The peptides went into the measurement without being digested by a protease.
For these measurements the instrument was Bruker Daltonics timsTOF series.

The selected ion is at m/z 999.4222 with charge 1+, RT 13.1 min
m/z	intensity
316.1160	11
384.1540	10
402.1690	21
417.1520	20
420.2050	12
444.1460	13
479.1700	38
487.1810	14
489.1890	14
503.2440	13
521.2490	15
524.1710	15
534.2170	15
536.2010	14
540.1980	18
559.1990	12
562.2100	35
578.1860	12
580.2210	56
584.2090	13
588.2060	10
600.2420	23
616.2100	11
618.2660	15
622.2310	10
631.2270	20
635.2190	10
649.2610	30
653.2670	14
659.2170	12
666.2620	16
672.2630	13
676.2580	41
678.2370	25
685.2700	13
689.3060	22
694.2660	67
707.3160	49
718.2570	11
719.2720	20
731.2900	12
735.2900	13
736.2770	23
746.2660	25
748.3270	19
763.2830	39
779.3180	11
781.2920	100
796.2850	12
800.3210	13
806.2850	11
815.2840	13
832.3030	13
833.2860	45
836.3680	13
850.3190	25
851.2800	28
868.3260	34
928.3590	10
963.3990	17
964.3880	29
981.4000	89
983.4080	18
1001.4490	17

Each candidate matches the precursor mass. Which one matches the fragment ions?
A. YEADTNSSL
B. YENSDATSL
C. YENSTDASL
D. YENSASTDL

Candidate A. Counting the matched b and y ions gives 9 for A, 4 for B, 4 for C and 3 for D.

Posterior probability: 99%
Fragment matches: {"EAD internal": 316.1160, "EADT internal": 417.1520, "y4": 420.2050, "b4": 479.1700, "y5-H2O": 503.2440, "y5": 521.2490, "b5-H2O": 562.2100, "b5": 580.2210, "y6-H2O": 618.2660, "a6": 666.2620, "b6-H2O": 676.2580, "y7-H2O": 689.3060, "b6": 694.2660, "y7": 707.3160, "b7-H2O": 763.2830, "b7": 781.2920, "y8": 836.3680, "b8-H2O": 850.3190, "b8": 868.3260, "precursor-H2O": 981.4000}